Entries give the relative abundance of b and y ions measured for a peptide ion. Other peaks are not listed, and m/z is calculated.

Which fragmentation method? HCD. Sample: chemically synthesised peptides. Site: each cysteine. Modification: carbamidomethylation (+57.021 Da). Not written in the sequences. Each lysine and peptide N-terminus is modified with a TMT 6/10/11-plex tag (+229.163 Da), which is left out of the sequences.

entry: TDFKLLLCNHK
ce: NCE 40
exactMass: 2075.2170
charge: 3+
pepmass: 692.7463
Mz: [257.171, 314.192, 331.218, 376.276, 394.208, 446.245, 475.789, 513.335, 532.331, 588.873, 593.313, 627.378, 645.415, 725.431, 782.452, 787.408, 815.997, 850.982, 873.510, 900.492, 950.571, 1013.576, 1063.655, 1126.660, 1176.739, 1289.823, 1563.897]
rel_int: [0.090, 0.020, 0.170, 1.000, 0.030, 0.790, 0.400, 0.460, 0.560, 0.560, 0.190, 0.250, 0.300, 0.100, 0.210, 0.480, 0.190, 0.060, 0.080, 0.390, 0.220, 0.260, 0.170, 0.160, 0.150, 0.070, 0.050]
label: ["y2++", "y3++", "b1+", "y1+", "y4++", "b2+", "b4++", "y2+", "b5++", "b6++", "b3+", "y3+", "b7++", "b8++", "b9++", "y4+", "y9++", "b10++", "y10++", "y5+", "b4+", "y6+", "b5+", "y7+", "b6+", "b7+", "b9+"]

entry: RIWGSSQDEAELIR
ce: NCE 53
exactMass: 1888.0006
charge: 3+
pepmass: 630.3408
Mz: [175.119, 193.639, 288.203, 371.732, 386.271, 401.287, 415.248, 458.764, 499.355, 522.793, 530.330, 580.307, 601.367, 644.828, 685.435, 730.409, 742.456, 845.436, 916.520, 1159.606, 1204.580]
rel_int: [1.000, 0.290, 0.150, 0.050, 0.240, 0.190, 0.070, 0.060, 0.040, 0.110, 0.090, 0.610, 0.200, 0.090, 0.020, 0.120, 0.030, 0.050, 0.030, 0.070, 0.020]
label: ["y1+", "b1++", "y2+", "b4++", "b1+", "y3+", "b5++", "b6++", "b2+", "b7++", "y4+", "b8++", "y5+", "b9++", "b3+", "y6+", "b4+", "y7+", "b6+", "b8+", "y11+"]

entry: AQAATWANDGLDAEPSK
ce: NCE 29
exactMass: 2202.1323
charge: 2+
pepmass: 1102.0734
Mz: [301.207, 376.276, 429.266, 500.303, 560.361, 571.340, 672.388, 689.403, 760.440, 858.467, 875.467, 929.504, 1043.547, 1045.573, 1158.574, 1160.600, 1215.596, 1274.643, 1328.680, 1345.680, 1443.707, 1514.744, 1531.759, 1632.807, 1643.786]
rel_int: [0.070, 0.100, 0.140, 0.170, 1.000, 0.220, 0.270, 0.100, 0.440, 0.200, 0.110, 0.130, 0.070, 0.440, 0.410, 0.060, 0.040, 0.110, 0.090, 0.140, 0.280, 0.070, 0.070, 0.040, 0.240]
label: ["b1+", "y1+", "b2+", "b3+", "y3+", "b4+", "b5+", "y4+", "y5+", "b6+", "y6+", "b7+", "b8+", "y8+", "b9+", "y9+", "b10+", "y10+", "b11+", "y11+", "b12+", "b13+", "y12+", "y13+", "b14+"]

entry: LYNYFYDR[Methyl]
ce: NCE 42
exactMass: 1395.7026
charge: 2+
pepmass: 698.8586
Mz: [189.135, 304.162, 343.254, 446.203, 467.225, 506.318, 614.293, 620.361, 777.357, 783.424, 891.400, 930.492, 1054.463, 1208.583]
rel_int: [1.000, 0.050, 0.360, 0.020, 0.040, 0.190, 0.040, 0.400, 0.040, 0.190, 0.040, 0.060, 0.080, 0.020]
label: ["y1+", "y2+", "b1+", "y6++", "y3+", "b2+", "y4+", "b3+", "y5+", "b4+", "y6+", "b5+", "y7+", "b7+"]

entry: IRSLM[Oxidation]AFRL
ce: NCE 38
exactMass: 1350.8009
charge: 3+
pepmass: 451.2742
Mz: [132.102, 250.181, 293.697, 343.254, 350.239, 423.757, 435.271, 459.276, 506.309, 653.344]
rel_int: [0.250, 0.750, 0.250, 0.375, 0.125, 0.125, 0.375, 0.125, 1.000, 0.125]
label: ["y1+", "b2++", "b3++", "b1+", "b4++", "b5++", "y3+", "b6++", "y4+", "y5+"]

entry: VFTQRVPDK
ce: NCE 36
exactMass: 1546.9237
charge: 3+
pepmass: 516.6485
Mz: [294.681, 329.239, 344.216, 376.276, 422.266, 431.261, 476.307, 480.795, 486.295, 491.303, 529.321, 536.819, 577.355, 586.835, 588.355, 610.353, 687.424, 705.413, 960.583]
rel_int: [0.240, 0.190, 0.060, 0.670, 0.030, 0.570, 0.180, 0.110, 0.040, 0.150, 0.020, 0.050, 0.210, 0.470, 1.000, 0.300, 0.350, 0.100, 0.010]
label: ["y3++", "b1+", "y4++", "y1+", "y5++", "b5++", "b2+", "b6++", "y6++", "y2+", "b7++", "y7++", "b3+", "b8++", "y3+", "y8++", "y4+", "b4+", "b6+"]

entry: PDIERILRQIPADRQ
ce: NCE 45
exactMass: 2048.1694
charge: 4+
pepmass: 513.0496
Mz: [147.076, 293.651, 303.178, 408.254, 418.204, 420.742, 442.250, 450.940, 455.941, 477.285, 488.635, 489.242, 533.827, 536.650, 544.665, 548.815, 555.334, 583.007, 586.294, 605.357, 611.877, 684.377, 699.378, 804.471, 827.437]
rel_int: [0.110, 0.050, 0.330, 0.150, 0.050, 0.220, 1.000, 0.060, 0.040, 0.070, 0.030, 0.180, 0.100, 0.110, 0.030, 0.050, 0.180, 0.140, 0.700, 0.040, 0.190, 0.100, 0.090, 0.030, 0.050]
label: ["y1+", "y5++", "y2+", "b8+++", "y3+", "b5++", "b2+", "b9+++", "y11+++", "b6++", "b10+++", "y4+", "b7++", "y13+++", "b12+++", "y9++", "b3+", "b13+++", "y5+", "y10++", "b8++", "b4+", "y6+", "y13++", "y7+"]

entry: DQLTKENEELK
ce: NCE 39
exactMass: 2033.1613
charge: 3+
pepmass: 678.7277
Mz: [345.197, 376.276, 473.256, 489.360, 586.340, 587.348, 618.402, 644.369, 674.398, 687.387, 708.890, 724.922, 747.445, 773.412, 845.493, 861.488, 990.531]
rel_int: [1.000, 0.530, 0.780, 0.310, 0.360, 0.170, 0.160, 0.110, 0.040, 0.230, 0.110, 0.070, 0.100, 0.120, 0.050, 0.190, 0.120]
label: ["b1+", "y1+", "b2+", "y2+", "b3+", "b6++", "y3+", "b7++", "y7++", "b4+", "b8++", "y8++", "y4+", "b9++", "y10++", "y5+", "y6+"]

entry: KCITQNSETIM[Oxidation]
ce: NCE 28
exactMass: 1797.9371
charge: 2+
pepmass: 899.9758
Mz: [166.053, 279.137, 380.185, 587.428, 602.350, 645.866, 710.387, 760.911, 817.453, 860.543, 961.591, 1089.649, 1203.692, 1290.724, 1419.767, 1520.814, 1633.898]
rel_int: [0.180, 0.130, 0.060, 0.040, 0.070, 0.090, 0.420, 1.000, 0.740, 0.040, 0.030, 0.040, 0.040, 0.020, 0.060, 0.030, 0.010]
label: ["y1+", "y2+", "y3+", "b1+", "b6++", "b7++", "b8++", "b9++", "b10++", "b3+", "b4+", "b5+", "b6+", "b7+", "b8+", "b9+", "b10+"]

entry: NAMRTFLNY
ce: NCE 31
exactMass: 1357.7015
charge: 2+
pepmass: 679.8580
Mz: [182.081, 296.124, 344.213, 351.700, 402.223, 415.250, 475.758, 532.300, 546.291, 589.321, 702.392, 813.425, 944.466, 950.508, 1015.503, 1063.592]
rel_int: [0.348, 0.435, 0.315, 0.293, 0.196, 0.141, 0.359, 0.609, 0.217, 1.000, 0.120, 0.087, 0.163, 0.130, 0.413, 0.304]
label: ["y1+", "y2+", "b1+", "b4++", "b5++", "b2+", "b6++", "b7++", "b3+", "b8++", "b4+", "y6+", "y7+", "b6+", "y8+", "b7+"]

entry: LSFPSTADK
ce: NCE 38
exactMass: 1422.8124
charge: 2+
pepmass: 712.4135
Mz: [343.254, 376.276, 424.240, 430.286, 491.303, 562.340, 577.355, 663.387, 750.419, 761.440, 847.472, 862.487, 933.524, 994.541, 1048.551, 1081.573]
rel_int: [0.560, 1.000, 0.050, 0.780, 0.160, 0.150, 0.510, 0.130, 0.110, 0.050, 0.780, 0.050, 0.030, 0.120, 0.150, 0.150]
label: ["b1+", "y1+", "y6++", "b2+", "y2+", "y3+", "b3+", "y4+", "y5+", "b5+", "y6+", "b6+", "b7+", "y7+", "b8+", "y8+"]